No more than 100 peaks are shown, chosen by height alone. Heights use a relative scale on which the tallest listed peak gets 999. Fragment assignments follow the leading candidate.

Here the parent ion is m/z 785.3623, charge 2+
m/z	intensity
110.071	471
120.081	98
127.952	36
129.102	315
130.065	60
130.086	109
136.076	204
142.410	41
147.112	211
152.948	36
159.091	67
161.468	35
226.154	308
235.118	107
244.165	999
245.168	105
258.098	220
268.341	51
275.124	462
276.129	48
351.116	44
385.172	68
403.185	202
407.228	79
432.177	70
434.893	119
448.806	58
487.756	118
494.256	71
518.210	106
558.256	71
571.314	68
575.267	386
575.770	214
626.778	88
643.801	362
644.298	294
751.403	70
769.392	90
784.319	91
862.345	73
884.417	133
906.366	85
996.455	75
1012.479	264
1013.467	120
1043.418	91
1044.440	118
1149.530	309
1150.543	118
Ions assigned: y1 at 147.112, y2 at 244.165, y3 at 407.228, y4 at 494.256, y6 at 769.392, y7 at 884.417, y8 at 1012.479, y9 at 1149.530, y9 2+ at 575.267, y10 2+ at 643.801, b4 at 558.256, y1-H2O at 129.102, y1-NH3 at 130.086, y2-H2O at 226.154, b3-H2O at 403.185, int. PH at 235.118, int. HH at 275.124, int. HHQD at 518.210, immonium H at 110.071, immonium F at 120.081, immonium Y at 136.076, immonium W at 159.091, y2 13C at 245.168, int. HH 13C at 276.129, y9 2+ 13C at 575.770, y10 2+ 13C at 644.298
Call: WPHHQDFQSYPK
Confidence in the match: secure, 99%
Mods: none; Formula: C74H96N20O19; Precursor error: -3.8 ppm; Bond coverage: 9 of 11; Protein: Interleukin-1 receptor type 2 (IL1R2, P27930); Protein's organism: Homo sapiens; Precursor neutral mass: 1568.710 Da

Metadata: The material is from Homo sapiens. Peptides were fragmented with HCD.